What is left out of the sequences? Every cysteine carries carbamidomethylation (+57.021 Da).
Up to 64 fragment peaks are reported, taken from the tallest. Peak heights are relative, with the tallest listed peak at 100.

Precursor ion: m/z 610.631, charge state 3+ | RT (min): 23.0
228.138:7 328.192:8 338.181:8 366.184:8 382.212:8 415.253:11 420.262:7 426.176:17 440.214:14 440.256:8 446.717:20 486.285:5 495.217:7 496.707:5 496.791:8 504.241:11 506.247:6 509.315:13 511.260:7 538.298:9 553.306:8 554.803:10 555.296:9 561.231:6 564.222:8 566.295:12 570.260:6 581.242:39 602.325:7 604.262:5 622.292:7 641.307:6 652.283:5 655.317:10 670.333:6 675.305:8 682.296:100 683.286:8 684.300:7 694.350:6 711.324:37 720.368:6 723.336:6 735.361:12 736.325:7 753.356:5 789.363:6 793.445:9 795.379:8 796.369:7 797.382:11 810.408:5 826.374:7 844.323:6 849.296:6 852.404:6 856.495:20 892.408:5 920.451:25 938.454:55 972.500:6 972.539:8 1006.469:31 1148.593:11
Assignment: (pyro)-QKAEEAAIGGPITSSGGHH
Assignment confidence: 0.90
Modified residues: cyclisation to pyroglutamate on the N-terminus
Calculated mass: 1828.8704 Da
Intensity explained: 44%
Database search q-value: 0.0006
Protein match: Uncharacterized protein (CHLRE_03g206450v5, A0A2K3DYZ8)
Order not shown by the fragments: Q1-E4, E5-A7, S14-H19
Peaks accounted for: 440.214 b4 | 446.717 y9++ | 581.242 y6 | 682.296 y7 | 711.324 b7 | 795.379 y8 | 920.451 b10-H2O | 938.454 b10 | 1006.469 y11 | 1148.593 b12

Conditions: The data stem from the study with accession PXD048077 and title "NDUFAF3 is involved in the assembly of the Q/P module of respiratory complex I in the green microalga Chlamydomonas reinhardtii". Sample: Chlamydomonas reinhardtii. The sample: material: purified mitochondria; extract: immunoprecipitation eluate. enzyme=trypsin. Instrument used: Q Exactive.